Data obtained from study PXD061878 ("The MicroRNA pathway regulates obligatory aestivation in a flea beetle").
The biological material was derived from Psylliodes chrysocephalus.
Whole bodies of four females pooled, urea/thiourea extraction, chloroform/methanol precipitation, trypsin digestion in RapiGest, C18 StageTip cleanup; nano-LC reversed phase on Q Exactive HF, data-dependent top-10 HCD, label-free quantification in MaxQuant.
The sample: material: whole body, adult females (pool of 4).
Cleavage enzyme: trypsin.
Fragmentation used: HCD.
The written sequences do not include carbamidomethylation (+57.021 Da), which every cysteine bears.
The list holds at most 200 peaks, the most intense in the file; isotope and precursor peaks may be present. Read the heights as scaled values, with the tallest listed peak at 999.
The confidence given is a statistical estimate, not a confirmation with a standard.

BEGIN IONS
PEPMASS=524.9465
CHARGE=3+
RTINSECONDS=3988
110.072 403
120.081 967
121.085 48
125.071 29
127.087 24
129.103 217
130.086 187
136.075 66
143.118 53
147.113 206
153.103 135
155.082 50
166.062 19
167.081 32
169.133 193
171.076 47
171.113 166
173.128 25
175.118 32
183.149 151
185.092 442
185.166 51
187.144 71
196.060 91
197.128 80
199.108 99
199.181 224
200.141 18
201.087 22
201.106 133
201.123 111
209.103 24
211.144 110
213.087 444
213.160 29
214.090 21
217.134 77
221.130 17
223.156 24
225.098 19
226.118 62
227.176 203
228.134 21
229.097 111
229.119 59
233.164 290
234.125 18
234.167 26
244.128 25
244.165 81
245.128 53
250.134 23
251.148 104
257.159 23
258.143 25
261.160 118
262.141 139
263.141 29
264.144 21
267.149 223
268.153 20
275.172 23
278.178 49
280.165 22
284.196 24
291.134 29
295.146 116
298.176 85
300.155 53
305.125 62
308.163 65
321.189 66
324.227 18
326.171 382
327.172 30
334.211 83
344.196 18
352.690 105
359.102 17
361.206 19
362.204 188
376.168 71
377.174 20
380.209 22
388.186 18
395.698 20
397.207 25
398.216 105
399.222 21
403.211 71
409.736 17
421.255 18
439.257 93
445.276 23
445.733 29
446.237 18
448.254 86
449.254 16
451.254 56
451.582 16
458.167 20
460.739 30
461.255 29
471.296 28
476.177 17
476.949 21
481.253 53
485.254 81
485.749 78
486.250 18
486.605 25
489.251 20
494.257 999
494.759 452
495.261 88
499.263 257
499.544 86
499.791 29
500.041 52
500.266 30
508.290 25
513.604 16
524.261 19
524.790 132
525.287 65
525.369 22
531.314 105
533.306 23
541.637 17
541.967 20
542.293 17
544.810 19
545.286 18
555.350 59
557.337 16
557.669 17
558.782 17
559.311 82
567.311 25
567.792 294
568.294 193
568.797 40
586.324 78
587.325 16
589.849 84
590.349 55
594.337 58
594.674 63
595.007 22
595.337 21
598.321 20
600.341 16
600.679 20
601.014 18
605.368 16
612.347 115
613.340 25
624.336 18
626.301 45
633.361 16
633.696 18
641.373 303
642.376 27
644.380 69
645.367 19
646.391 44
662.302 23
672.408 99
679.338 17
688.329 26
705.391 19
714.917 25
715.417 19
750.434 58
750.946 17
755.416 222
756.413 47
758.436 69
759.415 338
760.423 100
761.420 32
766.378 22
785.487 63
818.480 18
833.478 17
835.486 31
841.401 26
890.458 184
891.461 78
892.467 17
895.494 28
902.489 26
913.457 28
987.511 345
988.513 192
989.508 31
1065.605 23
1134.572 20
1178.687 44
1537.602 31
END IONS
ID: DPILFPMFIHSQK
Certainty: 0.99
Next best: none close
PTMs: none; Theoretical neutral mass: 1571.8170 Da; Intensity explained: 60%; Cleavages seen: 12 of 12; Protein match: Catalase (PSYICH_LOCUS2664, A0A9P0CLA0); Location: 164-176; Organism: Psylliodes chrysocephalus
Fragment annotation: 110.072 imm(H), 120.081 imm(F), 121.085 imm(F)+i, 129.103 y1-H2O, 130.086 y1-NH3, 147.113 y1, 183.149 internal PI-CO, 185.092 a2, 199.181 internal IL-CO, 211.144 internal PI, 213.087 b2, 214.090 b2+i, 217.134 internal FP-CO, 225.098 internal HS, 227.176 internal IL, 233.164 internal LF-CO, 234.167 internal LF-CO+i, 245.128 internal FP, 250.134 y4²⁺, 257.159 y2-H2O, 258.143 y2-NH3, 261.160 internal LF, 275.172 y2, 298.176 a3, 308.163 b3-H2O, 324.227 internal PIL, 326.171 b3, 327.172 b3+i, 344.196 y3-H2O, 362.204 y3, 376.168 internal FPM, 377.174 internal FPM+i, 380.209 y6²⁺, 398.216 internal FIH, 399.222 internal FIH+i, 439.257 b4, 445.733 y7²⁺, 446.237 y7²⁺+i, 471.296 internal PILF, 481.253 y4-H2O, 485.254 y8-H2O²⁺, 485.749 y8-NH3²⁺, 486.250 y8-NH3²⁺+i, 486.605 y12³⁺, 489.251 internal LFPM, 494.257 y8²⁺, 494.759 y8²⁺+i, 495.261 y8²⁺+2i, 499.263 y4, 558.782 y9-H2O²⁺, 567.792 y9²⁺, 568.294 y9²⁺+i, 568.797 y9²⁺+2i, 586.324 b5, 587.325 b5+i, 594.337 y5-H2O, 595.337 y5-H2O+i, 612.347 y5, 624.336 y10²⁺, 759.415 y6, 760.423 y6+i, 761.420 y6+2i, 890.458 y7, 891.461 y7+i, 892.467 y7+2i, 987.511 y8, 988.513 y8+i, 989.508 y8+2i, 1134.572 y9
Another precursor seems to contribute: TPVEAVAHILGIHNLGLVDK, 4+, precursor 524.80. Ions: 199.108 b2, 262.141 y2, 361.206 y3, 531.314 y5, 758.436 y7, 1065.605 y10, 1178.687 y11